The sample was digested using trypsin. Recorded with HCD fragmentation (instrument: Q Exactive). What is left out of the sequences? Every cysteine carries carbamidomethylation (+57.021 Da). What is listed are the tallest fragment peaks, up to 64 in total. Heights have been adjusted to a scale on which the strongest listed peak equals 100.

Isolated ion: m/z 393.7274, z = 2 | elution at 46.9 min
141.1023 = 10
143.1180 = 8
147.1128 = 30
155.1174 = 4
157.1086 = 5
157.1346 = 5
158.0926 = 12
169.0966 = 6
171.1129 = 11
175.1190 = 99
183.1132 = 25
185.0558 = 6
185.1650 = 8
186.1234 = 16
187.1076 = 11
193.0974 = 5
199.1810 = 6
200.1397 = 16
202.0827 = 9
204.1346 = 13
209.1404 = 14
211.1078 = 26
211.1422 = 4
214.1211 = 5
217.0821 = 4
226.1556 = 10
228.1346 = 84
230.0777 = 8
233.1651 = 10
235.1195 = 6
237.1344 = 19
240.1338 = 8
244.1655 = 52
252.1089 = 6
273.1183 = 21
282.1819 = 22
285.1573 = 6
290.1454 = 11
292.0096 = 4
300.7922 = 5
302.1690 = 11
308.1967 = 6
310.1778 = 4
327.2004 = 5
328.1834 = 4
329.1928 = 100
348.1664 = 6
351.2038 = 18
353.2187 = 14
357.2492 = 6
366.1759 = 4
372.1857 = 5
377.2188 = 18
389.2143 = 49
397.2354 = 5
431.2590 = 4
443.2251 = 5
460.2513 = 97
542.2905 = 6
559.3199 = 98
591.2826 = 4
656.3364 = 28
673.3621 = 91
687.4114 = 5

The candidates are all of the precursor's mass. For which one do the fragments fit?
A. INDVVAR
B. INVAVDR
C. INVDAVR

Candidate B. The number of matched b and y ions is 4 for A, 8 for B and 6 for C.

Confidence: 0.99
What each peak is:
ion	m/z
VA-CO internal	143.1180
y1-H2O	157.1086
y1-NH3	158.0926
VA internal	171.1129
y1	175.1190
a2	200.1397
b2-NH3	211.1078
b2	228.1346
y2-NH3	273.1183
NVA internal	285.1573
y2	290.1454
b3-NH3	310.1778
b3	327.2004
y6-H2O^2+	328.1834
y3-NH3	372.1857
y3	389.2143
y4-NH3	443.2251
y4	460.2513
y5-NH3	542.2905
y5	559.3199
y6-NH3	656.3364
y6	673.3621